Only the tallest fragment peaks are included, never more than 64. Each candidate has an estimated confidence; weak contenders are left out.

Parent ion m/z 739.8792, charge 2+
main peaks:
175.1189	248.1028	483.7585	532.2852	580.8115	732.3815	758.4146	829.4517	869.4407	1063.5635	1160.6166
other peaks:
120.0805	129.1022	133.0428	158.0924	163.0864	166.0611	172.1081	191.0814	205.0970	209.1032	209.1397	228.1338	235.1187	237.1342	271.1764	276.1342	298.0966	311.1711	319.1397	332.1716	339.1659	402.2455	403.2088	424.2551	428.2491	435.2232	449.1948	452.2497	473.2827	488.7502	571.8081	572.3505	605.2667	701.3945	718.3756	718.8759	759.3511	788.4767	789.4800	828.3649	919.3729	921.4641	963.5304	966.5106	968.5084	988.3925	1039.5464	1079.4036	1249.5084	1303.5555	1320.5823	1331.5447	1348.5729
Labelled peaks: 580.8115 = y12++; 248.1028 = b2; 1063.5635 = y11; 758.4146 = y8; 829.4517 = y9; 483.7585 = y10++; 175.1189 = y1; 1160.6166 = y12; 532.2852 = y11++; 966.5106 = y10; 319.1397 = b3; 235.1187 = internal PH; 158.0924 = y1-NH3; 228.1338 = internal GGI; 191.0814 = b1; 701.3945 = y7; 209.1032 = internal HA; 403.2088 = internal APPH; 120.0805 = Imm-F; 571.8081 = y12-H2O++; 332.1716 = internal PPH; 163.0864 = a1
Rank 1: [+43.0058]-FGAPPHAGGGIGLER (99%)
Mods: carbamylation on the N-terminus
Molecular formula: C65H99N21O19
Taxon: Homo sapiens

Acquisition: The sample material stems from Homo sapiens. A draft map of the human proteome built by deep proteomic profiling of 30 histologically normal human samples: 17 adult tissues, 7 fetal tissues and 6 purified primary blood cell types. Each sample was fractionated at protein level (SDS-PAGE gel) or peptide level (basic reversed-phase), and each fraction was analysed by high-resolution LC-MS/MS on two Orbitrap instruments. Sample conditions: clinical group: histologically normal; time: adult; material: CD4+ T cells; extract: basic reversed-phase peptide fractionation; method: basic reversed-phase fractionation, LTQ Orbitrap Elite; fraction: 09. Digestion protease: trypsin. Precursors were fragmented using HCD.